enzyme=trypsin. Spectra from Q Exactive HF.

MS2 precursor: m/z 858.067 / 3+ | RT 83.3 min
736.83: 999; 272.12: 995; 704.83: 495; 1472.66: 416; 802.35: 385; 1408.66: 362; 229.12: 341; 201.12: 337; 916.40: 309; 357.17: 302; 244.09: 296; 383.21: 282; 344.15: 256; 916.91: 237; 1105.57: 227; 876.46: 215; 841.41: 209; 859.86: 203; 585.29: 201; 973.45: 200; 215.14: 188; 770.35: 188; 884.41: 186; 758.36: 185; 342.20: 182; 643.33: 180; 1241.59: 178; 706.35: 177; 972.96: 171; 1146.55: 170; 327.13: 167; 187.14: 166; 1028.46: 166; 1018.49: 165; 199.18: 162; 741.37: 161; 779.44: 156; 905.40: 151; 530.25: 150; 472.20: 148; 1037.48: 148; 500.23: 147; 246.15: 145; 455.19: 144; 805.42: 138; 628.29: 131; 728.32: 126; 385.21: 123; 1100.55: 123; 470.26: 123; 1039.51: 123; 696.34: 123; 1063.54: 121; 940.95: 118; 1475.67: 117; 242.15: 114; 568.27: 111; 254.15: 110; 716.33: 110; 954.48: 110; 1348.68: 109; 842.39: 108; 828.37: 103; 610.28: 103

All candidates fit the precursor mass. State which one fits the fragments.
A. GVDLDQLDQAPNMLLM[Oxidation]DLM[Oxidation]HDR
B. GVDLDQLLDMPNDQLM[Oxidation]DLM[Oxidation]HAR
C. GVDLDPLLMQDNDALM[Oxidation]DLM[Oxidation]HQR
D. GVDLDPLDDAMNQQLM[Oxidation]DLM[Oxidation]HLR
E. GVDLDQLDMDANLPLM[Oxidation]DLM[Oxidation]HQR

Select B (GVDLDQLLDMPNDQLM[Oxidation]DLM[Oxidation]HAR).

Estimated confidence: secure, 99%
Peak identities:
736.83	y12^2+
272.12	b3
704.83	y12-CH4SO^2+
1472.66	y12
802.35	y13^2+
1408.66	b13-H2O
229.12	internal DL
201.12	internal DL-CO
916.40	y15^2+
244.09	internal DQ
383.21	y3
344.15	internal DLD
859.86	y14^2+
770.35	y13-CH4SO^2+
884.41	y15-CH4SO^2+
758.36	y6
342.20	internal LLD
643.33	y5
972.96	y16^2+
1146.55	y9
327.13	internal PND
1028.46	y17-NH3^2+
1018.49	y8
741.37	b7
905.40	y7
530.25	y4
472.20	internal DLDQ
500.23	b5
246.15	y2
455.19	internal PNDQ
628.29	b6
728.32	y12-NH3^2+
385.21	b4
1100.55	b10
470.26	internal LDQL
940.95	y16-CH4SO^2+
242.15	internal QL
568.27	internal PNDQL
954.48	y8-CH4SO
610.28	b6-H2O